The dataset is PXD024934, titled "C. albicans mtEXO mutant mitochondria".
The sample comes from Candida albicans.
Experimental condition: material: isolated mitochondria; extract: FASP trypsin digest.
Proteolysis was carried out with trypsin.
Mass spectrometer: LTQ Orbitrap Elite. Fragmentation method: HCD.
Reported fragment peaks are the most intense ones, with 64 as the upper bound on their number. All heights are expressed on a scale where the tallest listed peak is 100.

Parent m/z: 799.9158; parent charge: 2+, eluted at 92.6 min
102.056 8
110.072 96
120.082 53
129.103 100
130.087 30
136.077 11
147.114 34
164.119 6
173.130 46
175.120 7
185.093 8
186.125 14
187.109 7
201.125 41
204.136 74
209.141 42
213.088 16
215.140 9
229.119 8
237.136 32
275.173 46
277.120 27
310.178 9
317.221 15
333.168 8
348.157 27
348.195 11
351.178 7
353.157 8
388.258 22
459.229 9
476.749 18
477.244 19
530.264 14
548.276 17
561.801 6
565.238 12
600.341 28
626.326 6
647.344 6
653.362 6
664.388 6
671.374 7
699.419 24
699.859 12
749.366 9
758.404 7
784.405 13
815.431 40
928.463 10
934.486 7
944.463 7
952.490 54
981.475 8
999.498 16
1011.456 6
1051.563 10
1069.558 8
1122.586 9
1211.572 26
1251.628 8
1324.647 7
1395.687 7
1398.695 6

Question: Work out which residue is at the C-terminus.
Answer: Lysine, written K.

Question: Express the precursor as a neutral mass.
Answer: It comes to 1597.817 Da, via (m/z − 1.00728) × 2.

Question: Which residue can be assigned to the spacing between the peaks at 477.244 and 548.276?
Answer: The two peaks differ by 71.032; this matches alanine (A), residue mass 71.037.

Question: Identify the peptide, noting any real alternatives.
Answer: SIFEAVHGSAPDIAGK
Confidence: firm, 99%

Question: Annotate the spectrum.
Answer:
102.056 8 Imm-E
110.072 96 Imm-H
120.082 53 Imm-F
129.103 100 y1-H2O
130.087 30 y1-NH3
136.077 11 ?
147.114 34 y1
164.119 6 ?
173.130 46 a2
175.120 7 ?
185.093 8 PD-CO internal
186.125 14 y2-H2O
187.109 7 y2-NH3
201.125 41 b2
204.136 74 y2
209.141 42 VH-CO internal
213.088 16 PD internal
215.140 9 ?
229.119 8 DI internal
237.136 32 VH internal
275.173 46 y3
277.120 27 FE internal
310.178 9 ?
317.221 15 ?
333.168 8 ?
348.157 27 FEA internal
348.195 11 b3
351.178 7 ?
353.157 8 HGSA internal
388.258 22 y4
459.229 9 b4-H2O
476.749 18 y10²⁺
477.244 19 b4
530.264 14 b5-H2O
548.276 17 b5
561.801 6 y12²⁺
565.238 12 ?
600.341 28 y6
626.326 6 y13²⁺
647.344 6 b6
653.362 6 y7-H2O
664.388 6 ?
671.374 7 y7
699.419 24 ?
699.859 12 y14²⁺
749.366 9 ?
758.404 7 y8
784.405 13 b7
815.431 40 y9
928.463 10 b9
934.486 7 y10-H2O
944.463 7 ?
952.490 54 y10
981.475 8 b10-H2O
999.498 16 b10
1011.456 6 ?
1051.563 10 y11
1069.558 8 ?
1122.586 9 y12
1211.572 26 b12
1251.628 8 y13
1324.647 7 b13
1395.687 7 b14
1398.695 6 y14

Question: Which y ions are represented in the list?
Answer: y1, y2, y3, y4, y6, y7, y8, y9, y10, y11, y12, y13 and y14.